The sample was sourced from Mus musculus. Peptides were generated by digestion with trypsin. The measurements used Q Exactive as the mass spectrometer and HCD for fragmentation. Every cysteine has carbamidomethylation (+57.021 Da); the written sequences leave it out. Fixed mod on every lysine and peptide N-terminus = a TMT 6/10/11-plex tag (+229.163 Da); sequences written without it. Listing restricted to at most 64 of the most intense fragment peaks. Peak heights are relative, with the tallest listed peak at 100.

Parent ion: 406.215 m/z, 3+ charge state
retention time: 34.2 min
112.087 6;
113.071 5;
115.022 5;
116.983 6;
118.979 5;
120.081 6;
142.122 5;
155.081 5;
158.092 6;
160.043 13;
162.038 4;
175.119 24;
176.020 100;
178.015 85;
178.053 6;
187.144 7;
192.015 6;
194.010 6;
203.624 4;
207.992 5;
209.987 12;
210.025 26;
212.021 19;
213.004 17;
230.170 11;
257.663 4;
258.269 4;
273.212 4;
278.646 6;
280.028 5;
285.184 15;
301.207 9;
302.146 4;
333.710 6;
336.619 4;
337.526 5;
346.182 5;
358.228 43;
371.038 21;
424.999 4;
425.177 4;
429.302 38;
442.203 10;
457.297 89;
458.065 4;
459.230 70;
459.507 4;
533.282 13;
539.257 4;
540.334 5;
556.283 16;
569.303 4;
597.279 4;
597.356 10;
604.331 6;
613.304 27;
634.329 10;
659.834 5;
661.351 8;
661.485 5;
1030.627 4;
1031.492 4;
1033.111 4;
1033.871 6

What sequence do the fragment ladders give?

The neutral mass of the precursor (m/z 406.215, 3+) is 1215.623 Da.

y ladder, read from the C-terminal end, beginning with water plus a proton (19.018):
y1 175.119: +156.101 = R
y3 346.182: +171.063 = a gap consistent with G + N
y4 459.230: +113.048 = P(+15.99)
y5 556.283: +97.053 = P
y6 613.304: +57.021 = G
Delta mass, final y ion to intact peptide (MH+): 603.33 = a gap, not read here

b ladder as read from the N-terminus, with a proton (1.007) as the base:
b1 301.207: +300.200 = A with the terminal +229.16
b2 358.228: +57.021 = G
b3 457.297: +99.069 = V
b4 604.331: +147.034 = M(+15.99)
b5 661.351: +57.020 = G

Reading, N- to C-terminus: AGVM[Oxidation]GPP[Oxidation][171.063]R (unresolved stretches are given as masses).

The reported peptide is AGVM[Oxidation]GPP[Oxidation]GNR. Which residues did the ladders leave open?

171.063 = GN (calculated 171.064)
Total: 1215.623 Da calculated, 1215.623 Da from the precursor.

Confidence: 0.90
Fragment assignments: 457.297 (b(3)); 459.230 (y(4)); 358.228 (b(2)); 429.302 (a(3)); 613.304 (y(6)); 175.119 (y(1)); 556.283 (y(5)); 230.170 (tag ion); 442.203 (y(4)-NH3); 597.356 (b(5)-CH4SO); 301.207 (b(1)); 661.351 (b(5)); 158.092 (y(1)-NH3); 278.646 (y(5)^2); 604.331 (b(4)); 112.087 (imm(R-NH3)); 346.182 (y(3)); 155.081 (internal GP); 540.334 (b(4)-CH4SO); 539.257 (y(5)-NH3); 273.212 (a(1))